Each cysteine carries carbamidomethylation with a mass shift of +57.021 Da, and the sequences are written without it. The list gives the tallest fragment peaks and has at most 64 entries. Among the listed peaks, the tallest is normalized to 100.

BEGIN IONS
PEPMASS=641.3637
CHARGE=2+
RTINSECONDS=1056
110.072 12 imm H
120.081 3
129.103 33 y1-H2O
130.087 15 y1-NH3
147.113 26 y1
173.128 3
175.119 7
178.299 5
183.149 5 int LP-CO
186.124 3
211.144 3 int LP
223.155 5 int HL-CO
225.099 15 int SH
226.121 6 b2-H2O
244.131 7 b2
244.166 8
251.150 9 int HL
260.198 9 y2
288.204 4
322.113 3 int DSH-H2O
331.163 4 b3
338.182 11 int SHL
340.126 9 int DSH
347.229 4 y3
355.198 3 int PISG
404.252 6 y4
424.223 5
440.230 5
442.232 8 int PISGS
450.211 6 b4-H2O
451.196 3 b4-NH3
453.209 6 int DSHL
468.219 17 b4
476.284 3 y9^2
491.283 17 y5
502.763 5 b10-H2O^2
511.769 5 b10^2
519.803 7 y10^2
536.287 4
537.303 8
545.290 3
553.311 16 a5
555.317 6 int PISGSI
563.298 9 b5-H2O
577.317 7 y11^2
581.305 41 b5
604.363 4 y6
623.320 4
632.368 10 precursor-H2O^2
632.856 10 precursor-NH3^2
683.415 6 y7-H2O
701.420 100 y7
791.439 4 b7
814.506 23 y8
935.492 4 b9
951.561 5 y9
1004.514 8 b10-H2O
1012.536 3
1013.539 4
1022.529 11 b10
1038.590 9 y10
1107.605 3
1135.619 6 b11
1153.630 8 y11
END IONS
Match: KDSHLPISGSIK (0.99)
Modified residues: none
Formula: C56H96N16O18
Monoisotopic mass: 1280.7089 Da
Precursor error: +3.1 ppm
Explained intensity: 89%
Cleavages seen: 11 of 11
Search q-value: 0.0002
Neutral mass: 1280.713 Da
Residues the ladder does not order: none

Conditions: The protein sample was treated with trypsin for digestion. Acquisition details: instrument Orbitrap Fusion Lumos, fragmentation HCD.